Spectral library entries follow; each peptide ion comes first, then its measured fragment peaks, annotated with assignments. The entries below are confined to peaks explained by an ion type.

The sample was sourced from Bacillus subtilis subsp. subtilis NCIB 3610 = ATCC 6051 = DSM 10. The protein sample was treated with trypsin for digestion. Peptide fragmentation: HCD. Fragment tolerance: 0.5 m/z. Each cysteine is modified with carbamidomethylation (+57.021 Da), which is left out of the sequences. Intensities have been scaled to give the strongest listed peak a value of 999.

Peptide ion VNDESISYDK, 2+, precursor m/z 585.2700
214.1   430 <b2>, 244.1   108 <y2-H2O>, 245.0   146 <y2-NH3>, 262.2   418 <y2>
312.1   195 <b3-NH3>, 329.2   229 <b3>, 425.2   374 <y3>, 426.1   76 <y3 13C>
494.1   66 <y4-H2O>, 512.2   999 <y4>, 513.1   202 <y4 13C>, 625.3   292 <y5>
626.2   60 <y5 13C>, 712.3   812 <y6>, 713.3   240 <y6 13C>, 823.3   104 <y7-H2O>
841.3   346 <y7>, 842.4   134 <y7 13C>, 938.3   71 <y8-H2O>, 956.4   996 <y8>
957.4   311 <y8 13C>, 1070.3   608 <y9>, 1071.4   303 <y9 13C>
Certainty: 99%

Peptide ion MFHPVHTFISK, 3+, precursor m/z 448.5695
216.2   74 <y2-H2O>, 234.2   219 <y2>, 251.2   379 <a2>, 257.2   164 <b4^2>
347.2   105 <y3>, 357.9   168 <y6-H2O^2>, 375.2   999 <b6^2>, 398.2   71 <b3-H2O>
416.3   273 <b3 or y7^2>, 464.9   233 <y8^2>, 494.2   118 <y4>, 499.4   71 <b8^2>
533.5   169 <y9^2>, 928.5   189 <y8>, 929.6   100 <y8 13C>
Certainty: 99%

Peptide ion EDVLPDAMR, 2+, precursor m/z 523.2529
217.1   36 <a2>, 227.2   91 <b2-H2O>, 245.1   269 <b2>, 295.2   142 <y5^2>
316.2   25 <a3>, 326.2   78 <b3-H2O>, 344.2   172 <b3>, 351.8   29 <y6^2>
377.2   209 <y3>, 378.1   32 <y3 13C>, 492.2   61 <y4>, 493.2   13 <y4 13C>
572.2   39 <y5-NH3>, 589.2   999 <y5>, 590.2   143 <y5 13C>, 702.3   174 <y6>
703.3   43 <y6 13C>, 801.3   80 <y7>, 802.5   20 <y7 13C>
Certainty: 99%

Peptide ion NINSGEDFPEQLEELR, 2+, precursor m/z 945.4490
200.3   148 <a2>, 211.2   59 <b2-NH3>, 228.1   338 <b2>, 288.2   152 <y2>
325.1   44 <b3-NH3>, 342.2   132 <b3>, 417.2   130 <y3>, 429.1   52 <b4>
458.3   71 <a5>, 468.1   92 <b5-H2O>, 486.1   121 <b5>, 487.0   41 <b5 13C>
546.2   200 <y4>, 547.2   43 <y4 13C>, 597.2   66 <b6-H2O>, 659.4   175 <y5>
787.3   145 <y6>, 898.4   45 <y7-H2O>, 916.3   80 <y7>, 917.3   38 <y7 13C>
996.4   38 <y8-NH3>, 1013.5   999 <y8>, 1014.5   292 <y8 13C>, 1160.5   364 <y9>
1161.6   189 <y9 13C>
Certainty: 99%